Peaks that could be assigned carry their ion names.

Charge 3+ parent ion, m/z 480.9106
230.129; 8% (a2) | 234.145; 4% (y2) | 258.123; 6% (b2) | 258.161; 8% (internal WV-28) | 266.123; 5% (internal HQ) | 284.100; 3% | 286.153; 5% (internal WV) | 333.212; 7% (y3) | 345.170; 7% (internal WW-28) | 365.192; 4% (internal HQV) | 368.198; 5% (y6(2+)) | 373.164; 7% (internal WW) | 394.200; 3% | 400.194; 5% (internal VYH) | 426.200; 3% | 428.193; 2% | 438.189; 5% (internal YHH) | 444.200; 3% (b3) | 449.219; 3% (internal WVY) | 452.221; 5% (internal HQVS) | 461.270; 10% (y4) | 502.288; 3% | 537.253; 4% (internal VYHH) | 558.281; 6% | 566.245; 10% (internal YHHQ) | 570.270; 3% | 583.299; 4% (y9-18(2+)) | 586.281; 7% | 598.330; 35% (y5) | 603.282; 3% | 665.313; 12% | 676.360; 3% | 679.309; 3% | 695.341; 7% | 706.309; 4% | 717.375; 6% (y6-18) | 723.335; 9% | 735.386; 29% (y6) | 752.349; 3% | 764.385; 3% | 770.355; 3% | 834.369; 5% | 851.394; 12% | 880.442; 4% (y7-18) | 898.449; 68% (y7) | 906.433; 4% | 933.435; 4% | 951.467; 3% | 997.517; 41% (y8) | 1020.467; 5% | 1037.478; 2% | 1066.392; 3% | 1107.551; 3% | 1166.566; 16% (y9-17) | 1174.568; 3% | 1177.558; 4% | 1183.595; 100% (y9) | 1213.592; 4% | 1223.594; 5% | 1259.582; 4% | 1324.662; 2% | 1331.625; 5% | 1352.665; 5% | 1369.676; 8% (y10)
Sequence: AWWVYHHQVSK
Probability correct: 99%
Modifications: none
Formula: C70H93N19O15
Explained intensity: 74%
From protein: Ribosome quality control complex subunit NEMF (Nemf, Q8CCP0)
Species: Mus musculus
Precursor neutral mass: 1439.710 Da
Order not fixed by the main ion series: S10-K11

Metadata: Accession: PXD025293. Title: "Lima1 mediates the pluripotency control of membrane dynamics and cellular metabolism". The sample is from Mus musculus. Conditions of this sample: treatment: proximity-dependent biotinylation of Lima1 interactors; extract: anti-biotin antibody enrichment of biotinylated peptides. Protein digestion was performed with trypsin. Instrument = timsTOF Pro. Processing: isotope clusters collapsed and converted to charge 1; other peaks left as measured.